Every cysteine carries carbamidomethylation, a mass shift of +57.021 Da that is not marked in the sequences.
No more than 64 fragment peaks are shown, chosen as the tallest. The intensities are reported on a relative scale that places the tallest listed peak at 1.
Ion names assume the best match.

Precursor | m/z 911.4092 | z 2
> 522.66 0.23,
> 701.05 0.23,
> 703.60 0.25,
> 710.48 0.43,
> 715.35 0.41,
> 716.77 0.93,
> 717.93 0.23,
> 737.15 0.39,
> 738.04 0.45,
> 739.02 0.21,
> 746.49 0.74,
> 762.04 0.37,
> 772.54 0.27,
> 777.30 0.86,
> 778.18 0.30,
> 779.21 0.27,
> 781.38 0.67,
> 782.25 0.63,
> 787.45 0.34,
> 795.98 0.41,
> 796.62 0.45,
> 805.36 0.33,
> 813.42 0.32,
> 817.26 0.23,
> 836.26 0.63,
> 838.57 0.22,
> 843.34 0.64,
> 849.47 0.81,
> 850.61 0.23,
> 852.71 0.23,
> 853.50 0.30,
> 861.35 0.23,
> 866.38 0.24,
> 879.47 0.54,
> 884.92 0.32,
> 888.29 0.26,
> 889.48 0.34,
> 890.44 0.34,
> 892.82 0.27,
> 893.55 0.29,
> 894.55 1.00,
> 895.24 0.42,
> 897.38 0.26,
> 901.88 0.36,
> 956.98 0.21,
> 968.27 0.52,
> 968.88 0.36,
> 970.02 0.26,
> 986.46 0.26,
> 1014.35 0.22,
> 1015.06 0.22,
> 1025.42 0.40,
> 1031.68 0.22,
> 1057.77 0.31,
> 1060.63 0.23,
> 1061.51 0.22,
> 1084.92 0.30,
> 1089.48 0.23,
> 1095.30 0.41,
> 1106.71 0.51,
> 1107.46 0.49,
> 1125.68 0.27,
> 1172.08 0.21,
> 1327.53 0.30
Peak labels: 836.26 = y7 | 1107.46 = y10 | 1327.53 = y12 | 738.04 = y13^2 | 715.35 = b6 | 986.46 = b9 | 1089.48 = y10-18 | 897.38 = b8-18
What it could be:
1. SPYFGYSIAGNM[Oxidation]DLDR	90%
Modifications: oxidation on M12; Error: -0.1 ppm; Bonds covered: 4 of 15; Protein match: Integrin alpha-6 (ITGA6, A0A9L0SUH9); Location: 468-483; Taxon: Equus caballus; Observed mass: 1820.804 Da

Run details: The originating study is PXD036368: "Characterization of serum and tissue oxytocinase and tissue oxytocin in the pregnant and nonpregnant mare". The sample is from Equus caballus. Proteins were proteolysed with trypsin. Data acquired on Orbitrap Fusion. MS2 resolution: low (0.5 m/z tolerance).